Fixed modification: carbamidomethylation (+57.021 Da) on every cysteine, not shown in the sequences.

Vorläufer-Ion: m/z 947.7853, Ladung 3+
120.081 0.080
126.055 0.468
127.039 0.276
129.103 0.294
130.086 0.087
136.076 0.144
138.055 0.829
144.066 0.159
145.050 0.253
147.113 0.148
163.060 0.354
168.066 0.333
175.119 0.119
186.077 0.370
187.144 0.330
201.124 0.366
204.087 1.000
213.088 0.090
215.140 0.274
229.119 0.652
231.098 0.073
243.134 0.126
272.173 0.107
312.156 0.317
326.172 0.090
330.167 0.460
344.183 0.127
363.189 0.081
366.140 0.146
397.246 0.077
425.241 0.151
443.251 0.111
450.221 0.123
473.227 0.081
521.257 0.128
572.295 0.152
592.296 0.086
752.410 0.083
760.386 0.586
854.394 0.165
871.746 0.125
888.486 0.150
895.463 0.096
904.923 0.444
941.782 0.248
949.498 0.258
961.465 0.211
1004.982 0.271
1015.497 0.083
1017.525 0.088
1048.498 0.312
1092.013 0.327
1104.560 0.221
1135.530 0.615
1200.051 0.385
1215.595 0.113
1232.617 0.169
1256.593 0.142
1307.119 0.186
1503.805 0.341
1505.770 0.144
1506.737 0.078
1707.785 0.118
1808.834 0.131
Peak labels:
229.119	b2
1135.530	y22++
760.386	y8
330.167	b3
904.923	y17++
1200.051	y23++
201.124	a2
187.144	internal TL-CO
1092.013	y21++
312.156	b3-H2O
1048.498	y20++
129.103	y1-H2O
215.140	internal TL
1004.982	y19++
941.782	parent-H2O+++
1104.560	y11
961.465	y18++
1307.119	y25++
1232.617	y12
854.394	y16++
572.295	b5
425.241	b4-H2O
888.486	y9
147.113	y1
1256.593	y24++
1808.834	y17
521.257	y5
344.183	internal ETL
243.134	internal LE
871.746	y25+++
450.221	y4
1707.785	y16
1215.595	y12-NH3
443.251	b4
326.172	internal ETL-H2O
213.088	internal ET-H2O
1017.525	y10
130.086	y1-NH3
592.296	y6
1015.497	b10-H2O
473.227	internal ETLE
363.189	y3
231.098	internal ET
Best match: VETLESSSSITSDCIQSEKPAAASTDK (firm, 99%)
Modified residues: only the fixed ones
Intensity explained: 62%
Bonds covered: 20 of 26
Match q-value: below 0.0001
Residues whose order the peaks leave open: V1-E2, S12-I15, P20-A21, T25-D26

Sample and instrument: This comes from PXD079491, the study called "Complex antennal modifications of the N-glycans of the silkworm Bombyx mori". Taxon: Bombyx mori. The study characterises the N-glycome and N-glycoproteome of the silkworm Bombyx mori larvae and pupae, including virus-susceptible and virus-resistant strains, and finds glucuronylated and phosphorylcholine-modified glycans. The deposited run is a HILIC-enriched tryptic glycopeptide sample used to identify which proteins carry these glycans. Conditions of this sample: extract: HILIC glycopeptide enrichment, trypsin in-solution digest. enzyme=trypsin. Mass spectrometer Q Exactive HF, fragmentation HCD.